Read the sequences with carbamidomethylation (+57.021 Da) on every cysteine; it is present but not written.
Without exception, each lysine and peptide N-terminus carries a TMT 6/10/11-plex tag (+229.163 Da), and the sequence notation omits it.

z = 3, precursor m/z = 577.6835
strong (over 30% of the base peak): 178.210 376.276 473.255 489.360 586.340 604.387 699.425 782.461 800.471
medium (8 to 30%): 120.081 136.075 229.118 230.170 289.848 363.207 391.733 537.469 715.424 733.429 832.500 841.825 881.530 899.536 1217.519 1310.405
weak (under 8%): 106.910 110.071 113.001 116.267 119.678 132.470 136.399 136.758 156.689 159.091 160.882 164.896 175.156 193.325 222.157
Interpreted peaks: 376.276 (y1), 489.360 (y2), 604.387 (y3), 733.429 (y4), 832.500 (y5), 473.255 (b2), 586.340 (b3), 699.425 (b4), 800.471 (b5), 899.536 (b6), 715.424 (y4-H2O), 782.461 (b5-H2O), 881.530 (b6-H2O), 229.118 (internal DL), 230.170 (whole tag)
Best match: QDLLTVVEN[Deamidated]LK
Match confidence: confident
Elemental formula: C72[13C]8H137N15[15N]2O24 | Calculated mass: 1730.0231 Da | Bonds covered: 9 of 10 | Taxon: Felis catus | Order not fixed by the main ion series: Q1-D2

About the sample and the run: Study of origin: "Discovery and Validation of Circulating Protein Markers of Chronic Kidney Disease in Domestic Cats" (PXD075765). The biological material was derived from Felis catus. The protein sample was treated with trypsin for digestion. The mass spectrometer used for acquisition was Orbitrap Fusion Lumos.